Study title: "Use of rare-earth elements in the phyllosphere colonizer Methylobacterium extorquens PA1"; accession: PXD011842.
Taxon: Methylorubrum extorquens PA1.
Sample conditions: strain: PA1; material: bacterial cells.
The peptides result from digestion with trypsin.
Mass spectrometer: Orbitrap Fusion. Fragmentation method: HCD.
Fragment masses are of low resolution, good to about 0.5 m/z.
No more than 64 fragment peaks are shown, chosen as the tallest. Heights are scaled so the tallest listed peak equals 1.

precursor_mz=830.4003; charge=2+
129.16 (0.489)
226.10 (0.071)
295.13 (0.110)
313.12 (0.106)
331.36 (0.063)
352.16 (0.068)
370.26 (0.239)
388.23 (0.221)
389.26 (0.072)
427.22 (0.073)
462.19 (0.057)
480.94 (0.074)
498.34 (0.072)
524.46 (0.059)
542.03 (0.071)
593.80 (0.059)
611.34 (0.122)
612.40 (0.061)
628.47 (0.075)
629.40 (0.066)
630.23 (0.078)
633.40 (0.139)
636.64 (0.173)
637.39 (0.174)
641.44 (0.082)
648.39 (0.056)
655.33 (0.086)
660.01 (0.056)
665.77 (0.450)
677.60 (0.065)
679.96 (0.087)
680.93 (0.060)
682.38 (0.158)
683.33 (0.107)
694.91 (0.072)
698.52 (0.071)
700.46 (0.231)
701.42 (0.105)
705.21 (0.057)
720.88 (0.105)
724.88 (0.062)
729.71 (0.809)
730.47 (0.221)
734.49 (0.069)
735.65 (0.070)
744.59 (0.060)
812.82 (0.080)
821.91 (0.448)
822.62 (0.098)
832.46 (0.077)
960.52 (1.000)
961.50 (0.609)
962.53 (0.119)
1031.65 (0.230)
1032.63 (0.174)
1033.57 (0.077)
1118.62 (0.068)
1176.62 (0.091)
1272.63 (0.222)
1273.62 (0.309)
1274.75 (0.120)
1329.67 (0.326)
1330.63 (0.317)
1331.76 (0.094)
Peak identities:
633.40: y6+
734.49: y7+ +T
960.52: y9+ +PE
480.94: y9++
1031.65: y10+ +A
1118.62: y11+ +S
1272.63: y13+ +PG
1329.67: y14+ +G
665.77: y14++
729.71: y15++ +K
331.36: b3+ +SDK
388.23: b4+ +G
700.46: b8+
313.12: b3-H2O+
370.26: b4-H2O+
611.34: b7-H2O+
682.38: b8-H2O+
389.26: b4+ isotope
701.42: b8+ isotope
961.50: y9+ isotope
1032.63: y10+ isotope
1330.63: y14+ isotope
Call: SDKGPGSAPETATTQGR, probability 99%
Intensity explained: 56% | Backbone bonds with an ion: 8 of 16 | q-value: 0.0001 | Protein's organism: Methylorubrum extorquens | Residues whose order the peaks leave open: S1-D2, P5-G6, P9-E10, A12-R17